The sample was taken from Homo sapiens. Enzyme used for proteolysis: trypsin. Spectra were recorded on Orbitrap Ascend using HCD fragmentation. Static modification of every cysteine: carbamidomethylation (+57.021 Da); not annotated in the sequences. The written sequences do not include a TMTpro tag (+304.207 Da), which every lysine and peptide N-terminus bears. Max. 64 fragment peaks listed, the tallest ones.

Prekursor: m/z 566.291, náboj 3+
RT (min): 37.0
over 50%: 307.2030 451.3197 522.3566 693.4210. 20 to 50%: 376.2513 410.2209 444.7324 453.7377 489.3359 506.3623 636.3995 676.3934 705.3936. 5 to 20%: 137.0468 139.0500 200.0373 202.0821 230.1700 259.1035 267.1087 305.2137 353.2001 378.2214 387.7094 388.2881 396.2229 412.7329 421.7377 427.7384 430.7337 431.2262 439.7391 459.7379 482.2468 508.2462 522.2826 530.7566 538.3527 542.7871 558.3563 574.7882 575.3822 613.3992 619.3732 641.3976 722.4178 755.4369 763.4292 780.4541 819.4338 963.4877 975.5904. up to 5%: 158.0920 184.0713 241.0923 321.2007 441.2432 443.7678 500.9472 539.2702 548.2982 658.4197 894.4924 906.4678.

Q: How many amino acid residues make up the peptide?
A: A total of 10 residues.

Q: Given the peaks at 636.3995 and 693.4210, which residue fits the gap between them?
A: The match is glycine (G): gap 57.0215, residue mass 57.0215.

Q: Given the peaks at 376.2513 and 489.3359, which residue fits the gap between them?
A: The peaks are 113.0846 apart, matching leucine or isoleucine (L/I) with residue mass 113.0841.

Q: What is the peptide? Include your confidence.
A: ALS[Phospho]M[Oxidation]NSGNAK - 0.99

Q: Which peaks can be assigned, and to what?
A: [(451.32, "y1"), (522.36, "y2"), (636.40, "y3"), (693.42, "y4"), (780.45, "y5"), (894.49, "y6"), (376.25, "b1"), (489.34, "b2"), (619.37, "y3-NH3"), (676.39, "y4-NH3"), (763.43, "y5-NH3"), (558.36, "b3-H3PO4"), (705.39, "b4-H3PO4"), (819.43, "b5-H3PO4"), (906.47, "b6-H3PO4"), (963.49, "b7-H3PO4"), (184.07, "int NS-H2O"), (202.08, "int NS"), (241.09, "int NSG-H2O"), (259.10, "int NSG"), (305.21, "intact tag")]

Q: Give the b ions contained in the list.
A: b1 and b2.

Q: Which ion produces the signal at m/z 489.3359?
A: m/z 489.3359 corresponds to b2, i.e. the first 2 residues (AL), charge 1+.